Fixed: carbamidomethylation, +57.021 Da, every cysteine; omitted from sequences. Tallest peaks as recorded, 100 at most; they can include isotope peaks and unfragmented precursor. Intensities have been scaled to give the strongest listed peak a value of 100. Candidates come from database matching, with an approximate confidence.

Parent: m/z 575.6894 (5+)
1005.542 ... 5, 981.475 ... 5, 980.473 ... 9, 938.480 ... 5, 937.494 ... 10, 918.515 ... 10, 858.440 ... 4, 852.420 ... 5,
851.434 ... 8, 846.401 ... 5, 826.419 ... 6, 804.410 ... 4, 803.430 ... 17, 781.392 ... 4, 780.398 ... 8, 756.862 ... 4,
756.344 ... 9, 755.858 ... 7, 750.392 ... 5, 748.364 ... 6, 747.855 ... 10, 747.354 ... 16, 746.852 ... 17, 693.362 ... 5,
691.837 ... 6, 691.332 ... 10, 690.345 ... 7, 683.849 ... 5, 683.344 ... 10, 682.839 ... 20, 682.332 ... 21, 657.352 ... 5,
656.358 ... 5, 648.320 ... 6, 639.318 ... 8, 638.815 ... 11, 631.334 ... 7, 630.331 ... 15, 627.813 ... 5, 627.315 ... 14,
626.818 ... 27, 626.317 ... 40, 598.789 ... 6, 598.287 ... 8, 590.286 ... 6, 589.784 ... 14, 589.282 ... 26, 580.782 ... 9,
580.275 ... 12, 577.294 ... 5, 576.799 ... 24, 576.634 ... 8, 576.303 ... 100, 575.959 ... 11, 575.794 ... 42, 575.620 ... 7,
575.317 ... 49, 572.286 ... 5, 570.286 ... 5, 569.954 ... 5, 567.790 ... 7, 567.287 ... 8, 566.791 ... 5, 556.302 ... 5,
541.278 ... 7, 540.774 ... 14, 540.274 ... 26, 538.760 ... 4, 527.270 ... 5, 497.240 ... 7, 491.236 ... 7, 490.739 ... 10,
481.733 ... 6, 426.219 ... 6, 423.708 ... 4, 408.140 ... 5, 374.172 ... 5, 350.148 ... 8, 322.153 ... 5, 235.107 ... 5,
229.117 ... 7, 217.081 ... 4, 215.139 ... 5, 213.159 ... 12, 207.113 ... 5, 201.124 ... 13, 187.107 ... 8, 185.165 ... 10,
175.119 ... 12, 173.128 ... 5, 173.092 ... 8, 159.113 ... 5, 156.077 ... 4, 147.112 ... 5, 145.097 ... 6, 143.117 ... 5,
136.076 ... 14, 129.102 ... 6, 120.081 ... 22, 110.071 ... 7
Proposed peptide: AAVHCAHVFTTVSEITAVEASHMLHR (99%)
Elemental formula: C124H196N38O37S2
Share of listed intensity explained: 53%
Backbone bonds with an ion: 14 of 25
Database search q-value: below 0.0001
Precursor neutral mass: 2873.411 Da
Assigned peaks: 110.07: H immonium, 120.08: F immonium, 145.10: int. TA-CO, 159.11: int. VS-CO, 173.09: int. TA, 173.13: int. TV-CO, 175.12: y1, 187.11: int. VS, 201.12: int. TV, 215.14: int. IT, 217.08: int. SE, 229.12: int. VE, 374.17: b7^2, 423.71: b8^2, 426.22: y7^2, 481.73: y8-H2O^2, 490.74: y8^2, 491.24: y8^2 isotope, 497.24: b9^2, 538.76: b10-H2O^2, 540.27: y9^2, 540.77: y9^2 isotope, 541.28: y9^2 2nd isotope, 556.30: y4, 566.79: y10-H2O^2, 567.29: y10-NH3^2, 567.79: y10-NH3^2 isotope, 572.29: p-NH3^5, 589.28: b11-H2O^2, 589.78: b11-H2O^2 isotope, 590.29: b11-H2O^2 2nd isotope, 598.29: b11^2, 598.79: b11^2 isotope, 626.32: y11^2, 626.82: y11^2 isotope, 627.32: y11^2 2nd isotope, 627.81: y11^2 3rd isotope, 638.82: b12-H2O^2, 639.32: b12-H2O^2 isotope, 682.33: b13-H2O^2, 682.84: b13-H2O^2 isotope, 683.34: b13-H2O^2 2nd isotope, 683.85: b13-H2O^2 3rd isotope, 691.33: b13^2, 691.84: b13^2 isotope, 693.36: y5, 746.85: b14-H2O^2, 747.35: b14-H2O^2 isotope, 747.86: b14-H2O^2 2nd isotope, 748.36: b14-H2O^2 3rd isotope, 755.86: b14^2, 780.40: y6, 846.40: b8, 851.43: y7, 980.47: y8, 981.48: y8 isotope

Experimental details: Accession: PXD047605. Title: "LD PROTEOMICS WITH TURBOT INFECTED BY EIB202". The material is from Scophthalmus maximus. Sample details: material: liver lipid droplets; time: 48 hours post-injection; treatment: PBS injection (control). Protein digestion was performed with trypsin. Run on Q Exactive HF, fragmented with HCD.